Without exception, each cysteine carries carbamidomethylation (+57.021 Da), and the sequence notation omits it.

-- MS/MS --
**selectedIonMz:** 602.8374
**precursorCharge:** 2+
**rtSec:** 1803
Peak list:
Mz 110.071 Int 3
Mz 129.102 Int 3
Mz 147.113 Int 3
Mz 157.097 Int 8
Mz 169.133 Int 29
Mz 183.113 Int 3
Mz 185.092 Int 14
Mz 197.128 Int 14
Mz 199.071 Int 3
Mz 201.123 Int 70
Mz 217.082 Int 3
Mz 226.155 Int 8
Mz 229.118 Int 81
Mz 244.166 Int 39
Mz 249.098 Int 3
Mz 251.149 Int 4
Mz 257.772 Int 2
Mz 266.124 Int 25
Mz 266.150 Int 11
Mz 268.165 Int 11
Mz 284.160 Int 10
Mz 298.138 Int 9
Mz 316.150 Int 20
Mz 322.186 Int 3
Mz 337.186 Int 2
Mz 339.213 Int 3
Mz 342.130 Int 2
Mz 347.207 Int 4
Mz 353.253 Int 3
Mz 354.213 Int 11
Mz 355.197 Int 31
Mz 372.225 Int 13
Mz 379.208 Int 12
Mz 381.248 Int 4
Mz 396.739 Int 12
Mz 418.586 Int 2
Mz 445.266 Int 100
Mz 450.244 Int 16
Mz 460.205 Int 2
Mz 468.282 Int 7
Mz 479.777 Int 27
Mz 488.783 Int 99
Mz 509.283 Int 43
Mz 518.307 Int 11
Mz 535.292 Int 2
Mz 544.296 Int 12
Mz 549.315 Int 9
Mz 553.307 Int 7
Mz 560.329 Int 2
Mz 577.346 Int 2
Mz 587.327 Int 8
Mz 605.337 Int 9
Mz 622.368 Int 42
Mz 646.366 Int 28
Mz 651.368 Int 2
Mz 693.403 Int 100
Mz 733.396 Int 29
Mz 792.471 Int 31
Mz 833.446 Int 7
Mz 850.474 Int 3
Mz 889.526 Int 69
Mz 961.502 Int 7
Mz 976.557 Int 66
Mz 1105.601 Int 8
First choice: VESPVAIHQPK - firm
Mods: none
Molecular formula: C54H89N15O16
Explained intensity: 93%
Organism: Homo sapiens
Order taken from the database: none
Ions assigned: 110.071 is immonium H; 129.102 is y1-H2O; 147.113 is y1; 157.097 is internal SP-CO; 169.133 is internal PV-CO; 185.092 is internal SP; 197.128 is internal PV; 199.071 is internal ES-H2O; 201.123 is a2; 217.082 is internal ES; 226.155 is y2-H2O; 229.118 is b2; 244.166 is y2; 251.149 is internal IH; 266.124 is internal HQ; 266.150 is internal SPV-H2O; 268.165 is internal PVA; 284.160 is internal SPV; 298.138 is b3-H2O; 316.150 is b3; 322.186 is internal AIH; 347.207 is y6²⁺; 354.213 is y3-H2O; 355.197 is y3-NH3; 372.225 is y3; 379.208 is internal IHQ; 381.248 is internal PVAI; 396.739 is y7²⁺; 445.266 is y8²⁺; 450.244 is internal AIHQ; 479.777 is y9-H2O²⁺; 488.783 is y9²⁺; 509.283 is y4; 518.307 is internal PVAIH; 544.296 is y10-H2O²⁺; 553.307 is y10²⁺; 605.337 is y5-NH3; 622.368 is y5; 646.366 is internal PVAIHQ; 693.403 is y6; 792.471 is y7; 833.446 is b8; 889.526 is y8; 961.502 is b9; 976.557 is y9; 1105.601 is y10

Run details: The sample under study is from Homo sapiens. Fragmentation was carried out by HCD.